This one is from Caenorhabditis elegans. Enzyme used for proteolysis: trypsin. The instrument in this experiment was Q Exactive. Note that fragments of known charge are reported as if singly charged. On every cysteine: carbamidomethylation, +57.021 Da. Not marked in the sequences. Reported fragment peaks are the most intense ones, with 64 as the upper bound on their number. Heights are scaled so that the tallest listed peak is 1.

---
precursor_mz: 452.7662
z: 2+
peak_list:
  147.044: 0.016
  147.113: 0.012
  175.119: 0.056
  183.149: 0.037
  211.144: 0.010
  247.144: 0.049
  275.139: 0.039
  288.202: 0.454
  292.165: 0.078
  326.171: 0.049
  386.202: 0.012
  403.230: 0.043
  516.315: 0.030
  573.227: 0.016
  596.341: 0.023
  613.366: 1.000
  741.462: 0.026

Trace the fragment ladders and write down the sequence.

The neutral mass calculated from the precursor m/z 452.7662 and charge 2+ is 903.518 Da.

y ladder (C-terminus first), start = water + proton (19.018):
y1 175.119: +156.101 = R
y2 288.202: +113.083 = L/I
y3 403.230: +115.028 = D
y4 516.315: +113.085 = L/I
y5 613.366: +97.051 = P
y6 741.462: +128.096 = K
Delta mass, final y ion to intact peptide (MH+): 163.06 = Y

Matched peptide: YKPIDLR. Calculated mass: 903.518 Da. These steps cannot tell L from I.

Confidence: 0.99
Ion assignments: 175.119 -> y1 | 288.202 -> y2 | 403.230 -> y3 | 516.315 -> y4 | 613.366 -> y5 | 741.462 -> y6 | 292.165 -> b2 | 386.202 -> y3-NH3 | 596.341 -> y5-NH3 | 275.139 -> b2-NH3 | 183.149 -> internal PI-CO | 211.144 -> internal PI | 326.171 -> internal PID